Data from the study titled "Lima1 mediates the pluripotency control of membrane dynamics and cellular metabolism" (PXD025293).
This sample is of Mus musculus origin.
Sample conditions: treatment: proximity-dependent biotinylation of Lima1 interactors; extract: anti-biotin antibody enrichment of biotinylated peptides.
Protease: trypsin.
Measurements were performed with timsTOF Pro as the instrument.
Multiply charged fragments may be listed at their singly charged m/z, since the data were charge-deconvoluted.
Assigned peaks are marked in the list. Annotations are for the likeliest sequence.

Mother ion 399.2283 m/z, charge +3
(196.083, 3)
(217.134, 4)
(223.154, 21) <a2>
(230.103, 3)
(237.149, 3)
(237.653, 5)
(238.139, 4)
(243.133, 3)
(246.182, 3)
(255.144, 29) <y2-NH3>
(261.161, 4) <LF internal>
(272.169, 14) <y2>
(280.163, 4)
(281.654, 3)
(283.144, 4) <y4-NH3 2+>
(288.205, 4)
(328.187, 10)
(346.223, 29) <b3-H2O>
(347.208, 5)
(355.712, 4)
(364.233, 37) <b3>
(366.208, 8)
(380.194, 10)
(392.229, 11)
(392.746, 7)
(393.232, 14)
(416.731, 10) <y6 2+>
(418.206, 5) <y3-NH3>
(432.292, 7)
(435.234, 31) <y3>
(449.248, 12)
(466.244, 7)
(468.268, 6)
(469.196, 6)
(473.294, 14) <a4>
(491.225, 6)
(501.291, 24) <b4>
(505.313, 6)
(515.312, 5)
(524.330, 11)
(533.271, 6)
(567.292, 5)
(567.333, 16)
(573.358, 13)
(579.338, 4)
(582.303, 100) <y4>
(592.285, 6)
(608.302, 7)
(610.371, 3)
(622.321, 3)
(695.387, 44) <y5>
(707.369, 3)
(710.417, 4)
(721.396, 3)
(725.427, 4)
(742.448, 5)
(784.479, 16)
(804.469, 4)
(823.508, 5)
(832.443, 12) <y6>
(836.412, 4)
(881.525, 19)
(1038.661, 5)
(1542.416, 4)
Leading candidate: HIIHLFYPR
Confidence: very strong
Competing matches: none in contention
PTMs: none
Chemical formula: C59H86N16O11
Mass error: -2.6 ppm
Explained intensity: 55%
Backbone bonds with an ion: 5 of 8
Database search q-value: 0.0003
Precursor neutral mass: 1194.663 Da